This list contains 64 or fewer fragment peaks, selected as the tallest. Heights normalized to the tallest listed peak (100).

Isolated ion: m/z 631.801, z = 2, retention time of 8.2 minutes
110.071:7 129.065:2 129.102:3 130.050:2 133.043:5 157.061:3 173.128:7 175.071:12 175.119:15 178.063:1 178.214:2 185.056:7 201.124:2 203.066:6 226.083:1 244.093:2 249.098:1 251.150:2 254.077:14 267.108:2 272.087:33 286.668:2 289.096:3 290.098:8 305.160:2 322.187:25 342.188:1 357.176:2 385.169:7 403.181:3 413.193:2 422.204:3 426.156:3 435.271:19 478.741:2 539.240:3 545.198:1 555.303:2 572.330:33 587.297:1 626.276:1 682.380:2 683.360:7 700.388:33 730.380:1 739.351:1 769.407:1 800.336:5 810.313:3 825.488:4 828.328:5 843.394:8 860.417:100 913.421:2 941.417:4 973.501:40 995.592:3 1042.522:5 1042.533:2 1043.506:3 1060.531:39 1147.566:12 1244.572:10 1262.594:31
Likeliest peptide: DSSLC(cam)QHLFR
Reliability: 99%
Modifications: carbamidomethylation on C5
Calculated mass: 1261.5874 Da
Bond coverage: 9 of 9
Residues whose order the peaks leave open: none
Matched peaks:
m/z 110.071: imm(H)
m/z 133.043: imm(C(cam))
m/z 173.128: SL-CO internal
m/z 175.071: a2
m/z 175.119: y1
m/z 185.056: b2-H2O
m/z 201.124: SL internal
m/z 203.066: b2
m/z 251.150: HL internal
m/z 272.087: b3-H2O
m/z 289.096: C(cam)Q internal
m/z 290.098: b3
m/z 305.160: y2-NH3
m/z 322.187: y2
m/z 342.188: y5-NH3++
m/z 385.169: b4-H2O
m/z 403.181: b4
m/z 422.204: y6-NH3++
m/z 426.156: C(cam)QH internal
m/z 435.271: y3
m/z 478.741: y7-NH3++
m/z 539.240: LC(cam)QH internal
m/z 545.198: b5-H2O
m/z 555.303: y4-NH3
m/z 572.330: y4
m/z 683.360: y5-NH3
m/z 700.388: y5
m/z 800.336: a7
m/z 810.313: b7-H2O
m/z 828.328: b7
m/z 843.394: y6-NH3
m/z 860.417: y6
m/z 913.421: a8
m/z 941.417: b8
m/z 973.501: y7
m/z 1042.522: y8-H2O
m/z 1043.506: y8-NH3
m/z 1060.531: y8
m/z 1147.566: y9
m/z 1262.594: precursor

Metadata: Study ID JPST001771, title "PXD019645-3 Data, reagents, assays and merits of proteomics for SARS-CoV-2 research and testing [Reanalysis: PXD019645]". Peptides were produced with trypsin as the protease. Spectra were acquired on Orbitrap Fusion Lumos.